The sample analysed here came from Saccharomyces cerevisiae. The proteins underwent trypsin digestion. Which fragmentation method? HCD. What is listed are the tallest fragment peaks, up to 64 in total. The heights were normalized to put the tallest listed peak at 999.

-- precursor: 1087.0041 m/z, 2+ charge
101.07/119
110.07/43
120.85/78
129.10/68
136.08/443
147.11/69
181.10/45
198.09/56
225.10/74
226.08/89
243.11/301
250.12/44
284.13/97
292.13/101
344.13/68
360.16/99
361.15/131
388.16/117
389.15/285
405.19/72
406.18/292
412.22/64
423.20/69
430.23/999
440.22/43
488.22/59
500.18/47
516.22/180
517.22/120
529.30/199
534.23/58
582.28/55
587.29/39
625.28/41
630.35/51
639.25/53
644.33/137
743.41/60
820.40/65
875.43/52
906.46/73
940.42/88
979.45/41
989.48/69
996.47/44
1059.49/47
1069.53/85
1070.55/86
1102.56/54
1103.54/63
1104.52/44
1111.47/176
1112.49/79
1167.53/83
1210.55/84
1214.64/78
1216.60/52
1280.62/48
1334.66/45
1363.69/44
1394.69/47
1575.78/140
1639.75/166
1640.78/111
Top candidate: QNYQPDFINM(ox)YVDVPGEK (confident, 99%)
PTMs: oxidation on M10
Formula: C97H141N23O32S
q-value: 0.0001
Organism: Saccharomyces cerevisiae
Identified fragments: 147.11 [y1], 430.23 [y4], 529.30 [y5], 644.33 [y6], 906.46 [y8], 1167.53 [y10], 1280.62 [y11], 1639.75 [y14], 820.40 [y14++], 243.11 [b2], 406.18 [b3], 534.23 [b4], 129.10 [y1-H2O], 412.22 [y4-H2O], 1103.54 [y10-CH4SO], 1363.69 [y12-CH4SO], 1575.78 [y14-CH4SO], 225.10 [b2-H2O], 226.08 [b2-NH3], 388.16 [b3-H2O], 389.15 [b3-NH3], 516.22 [b4-H2O], 101.07 [a1], 284.13 [internal-PGE], 292.13 [internal-YQ], 136.08 [immonium Y]